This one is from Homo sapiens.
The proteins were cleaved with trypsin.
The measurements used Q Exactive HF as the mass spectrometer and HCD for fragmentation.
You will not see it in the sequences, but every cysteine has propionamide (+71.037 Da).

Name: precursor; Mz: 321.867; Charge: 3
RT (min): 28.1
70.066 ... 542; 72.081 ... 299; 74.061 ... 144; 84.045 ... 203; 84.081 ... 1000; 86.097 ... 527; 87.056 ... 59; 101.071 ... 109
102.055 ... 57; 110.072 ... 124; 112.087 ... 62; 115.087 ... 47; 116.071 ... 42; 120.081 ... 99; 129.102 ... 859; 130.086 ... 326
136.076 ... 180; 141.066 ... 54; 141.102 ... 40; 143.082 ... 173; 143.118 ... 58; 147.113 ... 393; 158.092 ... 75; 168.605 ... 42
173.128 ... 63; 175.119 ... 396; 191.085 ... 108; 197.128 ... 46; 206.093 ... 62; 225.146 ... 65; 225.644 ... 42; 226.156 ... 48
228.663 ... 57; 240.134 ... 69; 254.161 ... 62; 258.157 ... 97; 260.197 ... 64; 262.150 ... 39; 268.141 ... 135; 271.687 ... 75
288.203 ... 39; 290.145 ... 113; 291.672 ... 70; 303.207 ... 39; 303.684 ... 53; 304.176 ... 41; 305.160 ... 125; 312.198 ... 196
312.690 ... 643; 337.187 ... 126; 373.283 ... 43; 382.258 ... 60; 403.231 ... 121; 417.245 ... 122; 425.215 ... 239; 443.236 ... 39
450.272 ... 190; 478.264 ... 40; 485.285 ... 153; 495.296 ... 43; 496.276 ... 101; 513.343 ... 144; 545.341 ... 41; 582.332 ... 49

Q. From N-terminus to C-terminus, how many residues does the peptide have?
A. 8 amino acid residues.

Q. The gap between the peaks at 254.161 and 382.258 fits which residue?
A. The spacing of 128.097 matches lysine (K), whose residue mass is 128.095.

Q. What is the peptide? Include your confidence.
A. RPKPPNVR
Assignment confidence: probable, 95%

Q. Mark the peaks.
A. y1 (175.119), y4 (485.285), y5 (582.332), y5²⁺ (291.672), b2 (254.161), b3 (382.258), y1-NH3 (158.092), b6-NH3²⁺ (337.187), imm. P (70.066), imm. V (72.081), imm. K-NH3 (84.081), imm. N (87.056), imm. R-NH3 (112.087)

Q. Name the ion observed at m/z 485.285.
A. m/z 485.285 corresponds to y4, i.e. the last 4 residues (PNVR), charge 1+.

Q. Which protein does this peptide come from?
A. Cilia- and flagella-associated protein 97 (CFAP97, Q9P2B7), residues 521 to 528.